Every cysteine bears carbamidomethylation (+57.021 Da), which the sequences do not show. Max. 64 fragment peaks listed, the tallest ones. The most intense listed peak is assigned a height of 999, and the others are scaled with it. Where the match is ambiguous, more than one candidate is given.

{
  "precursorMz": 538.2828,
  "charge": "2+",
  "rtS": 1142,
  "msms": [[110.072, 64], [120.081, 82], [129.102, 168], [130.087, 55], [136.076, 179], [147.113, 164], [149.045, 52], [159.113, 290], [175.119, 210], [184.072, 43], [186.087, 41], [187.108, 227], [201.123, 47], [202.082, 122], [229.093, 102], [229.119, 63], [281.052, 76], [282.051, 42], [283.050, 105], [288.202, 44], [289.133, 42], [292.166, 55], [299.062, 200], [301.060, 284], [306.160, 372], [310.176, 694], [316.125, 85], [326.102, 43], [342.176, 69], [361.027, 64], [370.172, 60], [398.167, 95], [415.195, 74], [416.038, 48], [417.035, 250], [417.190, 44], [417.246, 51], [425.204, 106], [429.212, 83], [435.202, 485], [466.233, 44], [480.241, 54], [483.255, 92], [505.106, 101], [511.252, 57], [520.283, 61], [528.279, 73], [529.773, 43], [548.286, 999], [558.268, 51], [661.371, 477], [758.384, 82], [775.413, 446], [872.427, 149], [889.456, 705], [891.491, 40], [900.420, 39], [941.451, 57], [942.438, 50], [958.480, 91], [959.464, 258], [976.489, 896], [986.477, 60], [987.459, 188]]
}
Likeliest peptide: VSNNLLEMR
ID confidence: tentative
Alternatives: VSNNLIEMR, tentative
These differ only by I and L, which have the same mass.
Measured neutral mass: 1074.551 Da
Ion assignments, assuming the first: a2 = 159.113, y1 = 175.119, SN-H2O internal = 184.072, b2 = 187.108, SN internal = 202.082, NN internal = 229.093, y2-NH3 = 289.133, y2 = 306.160, SNN internal = 316.125, NNL internal = 342.176, b4-NH3 = 398.167, b4 = 415.195, y3-H2O = 417.190, SNNL internal = 429.212, y3 = 435.202, b5-NH3 = 511.252, b5 = 528.279, precursor-NH3++ = 529.773, y4 = 548.286, y5 = 661.371, y6-NH3 = 758.384, y6 = 775.413, y7-NH3 = 872.427, y7 = 889.456, y8-H2O = 958.480, y8-NH3 = 959.464, y8 = 976.489

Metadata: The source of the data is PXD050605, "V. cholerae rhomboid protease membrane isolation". Organism: Vibrio cholerae O1 biovar El Tor str. N16961. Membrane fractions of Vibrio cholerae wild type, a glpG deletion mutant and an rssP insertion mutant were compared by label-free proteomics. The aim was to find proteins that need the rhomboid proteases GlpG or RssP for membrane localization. Cleaved with trypsin. Acquisition was done on Orbitrap Fusion Lumos.